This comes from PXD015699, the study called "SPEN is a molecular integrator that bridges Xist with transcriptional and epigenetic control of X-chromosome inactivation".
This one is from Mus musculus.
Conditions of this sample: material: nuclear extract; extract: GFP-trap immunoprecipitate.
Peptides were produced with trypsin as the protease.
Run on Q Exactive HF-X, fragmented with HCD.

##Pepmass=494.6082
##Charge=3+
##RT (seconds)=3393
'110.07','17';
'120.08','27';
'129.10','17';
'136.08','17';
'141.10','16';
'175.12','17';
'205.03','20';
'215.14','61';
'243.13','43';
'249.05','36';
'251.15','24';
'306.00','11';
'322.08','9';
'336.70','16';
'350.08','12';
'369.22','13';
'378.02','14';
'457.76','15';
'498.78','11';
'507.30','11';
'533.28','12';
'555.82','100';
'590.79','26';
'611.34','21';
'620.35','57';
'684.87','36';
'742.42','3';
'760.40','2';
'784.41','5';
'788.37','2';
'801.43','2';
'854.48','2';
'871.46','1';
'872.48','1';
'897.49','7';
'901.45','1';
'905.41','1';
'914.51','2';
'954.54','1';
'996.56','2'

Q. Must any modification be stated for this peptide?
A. None.

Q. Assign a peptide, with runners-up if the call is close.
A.
1) LEEPVLEFRPPR (99%)

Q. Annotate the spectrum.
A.
120.08: imm. F
175.12: y1
215.14: a2
243.13: b2
336.70: y5^2+
369.22: y3
457.76: y7^2+
498.78: y8-17^2+
507.30: y8^2+
555.82: y9^2+
611.34: y10-18^2+
620.35: y10^2+
684.87: y11^2+
742.42: internal-PVLEFR
784.41: y6-17
801.43: y6
897.49: y7-17
914.51: y7
996.56: y8-17

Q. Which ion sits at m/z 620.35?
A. What appears at m/z 620.35 is y10^2+, namely the last 10 residues (EPVLEFRPPR), charge 2+.

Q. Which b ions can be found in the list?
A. b2.

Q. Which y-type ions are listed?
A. y1, y3, y5, y6, y7, y8, y9, y10 and y11.

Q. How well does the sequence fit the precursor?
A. The error is -0.7 ppm relative to the theoretical m/z of 494.6085.